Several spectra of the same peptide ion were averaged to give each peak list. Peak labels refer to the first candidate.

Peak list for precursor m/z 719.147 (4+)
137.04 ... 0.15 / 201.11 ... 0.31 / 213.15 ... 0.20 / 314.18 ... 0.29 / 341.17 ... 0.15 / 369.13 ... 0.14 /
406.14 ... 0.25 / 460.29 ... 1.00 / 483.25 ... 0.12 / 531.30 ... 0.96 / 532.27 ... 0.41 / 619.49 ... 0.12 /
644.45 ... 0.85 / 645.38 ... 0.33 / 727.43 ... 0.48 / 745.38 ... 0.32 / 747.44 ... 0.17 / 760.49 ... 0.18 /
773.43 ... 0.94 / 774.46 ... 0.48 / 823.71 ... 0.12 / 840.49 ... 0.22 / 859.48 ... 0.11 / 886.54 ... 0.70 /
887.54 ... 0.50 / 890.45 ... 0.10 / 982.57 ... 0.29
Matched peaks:
y2-NH3 201.11
y5 460.29
b6 483.25
y6 531.30
y6 13C 532.27
y7 644.45
y7 13C 645.38
b8-H2O 727.43
b8 745.38
y8 773.43
y8 13C 774.46
b9-H2O 840.49
y9 886.54
y9 13C 887.54
b11-H2O 982.57
Peptide matches: {"VGTGAPVYLAAVLEYLAAEVLELAGNAAK": "strong"}
Elemental formula: C132H213N31O40
Theoretical neutral mass: 2872.5586 Da
Share of listed intensity explained: 80%
Bond coverage: 7 of 28
Residues whose order the peaks leave open: V1-P6, V7-Y8, L9-V20, G25-K29

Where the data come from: The sample was sourced from Zea mays. Fragmentation technique: HCD. Low-resolution MS/MS; allow 0.5 m/z on fragment masses.